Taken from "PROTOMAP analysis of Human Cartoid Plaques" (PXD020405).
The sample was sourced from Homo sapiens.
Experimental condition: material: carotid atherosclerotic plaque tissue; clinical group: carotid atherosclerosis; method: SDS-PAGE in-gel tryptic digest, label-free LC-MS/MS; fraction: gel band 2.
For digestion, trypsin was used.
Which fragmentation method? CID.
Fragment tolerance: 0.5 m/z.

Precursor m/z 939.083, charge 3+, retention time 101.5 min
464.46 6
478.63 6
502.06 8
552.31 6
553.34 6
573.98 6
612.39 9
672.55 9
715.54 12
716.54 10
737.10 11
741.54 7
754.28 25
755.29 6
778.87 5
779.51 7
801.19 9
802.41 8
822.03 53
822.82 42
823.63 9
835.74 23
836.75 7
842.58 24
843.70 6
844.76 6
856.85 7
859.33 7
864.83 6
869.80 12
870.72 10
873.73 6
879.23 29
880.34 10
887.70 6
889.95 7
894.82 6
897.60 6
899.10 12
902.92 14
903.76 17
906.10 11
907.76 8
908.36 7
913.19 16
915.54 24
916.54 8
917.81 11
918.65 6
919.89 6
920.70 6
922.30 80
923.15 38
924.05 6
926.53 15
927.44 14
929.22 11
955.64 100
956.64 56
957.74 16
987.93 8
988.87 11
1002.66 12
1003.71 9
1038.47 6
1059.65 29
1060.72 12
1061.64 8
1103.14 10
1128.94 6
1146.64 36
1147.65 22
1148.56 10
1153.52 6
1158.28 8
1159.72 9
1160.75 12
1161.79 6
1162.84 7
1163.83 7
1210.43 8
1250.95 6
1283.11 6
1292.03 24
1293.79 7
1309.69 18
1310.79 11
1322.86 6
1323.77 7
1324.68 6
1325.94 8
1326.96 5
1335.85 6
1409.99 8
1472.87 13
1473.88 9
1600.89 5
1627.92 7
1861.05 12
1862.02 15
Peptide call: TREDGPWIPYQYYSGSC[+71.0371]ENTYSK [medium]
Neutral mass: 2814.227 Da
Interpreted peaks:
955.64: b8
922.30: y15-H2O(2+)
956.64: b8 13C
1146.64: y10
1059.65: y9
879.23: b14(2+)
754.28: b12(2+)
842.58: b7
915.54: y7
1292.03: b21(2+)
835.74: b13(2+)
1147.65: y10 13C
1309.69: y11
1862.02: y15 13C
1472.87: y12
1060.72: y9 13C
1861.05: y15
1002.66: y8
1310.79: y11 13C
737.10: y12(2+)
612.39: y5
801.19: y13(2+)
1473.88: y12 13C
1003.71: y8 13C
1159.72: b19(2+)
672.55: b11(2+)
987.93: y16(2+)
916.54: y7 13C
502.06: y8(2+)
907.76: b15(2+)
741.54: y6
573.98: y10(2+)
843.70: b7 13C
897.60: y7-H2O
1600.89: y13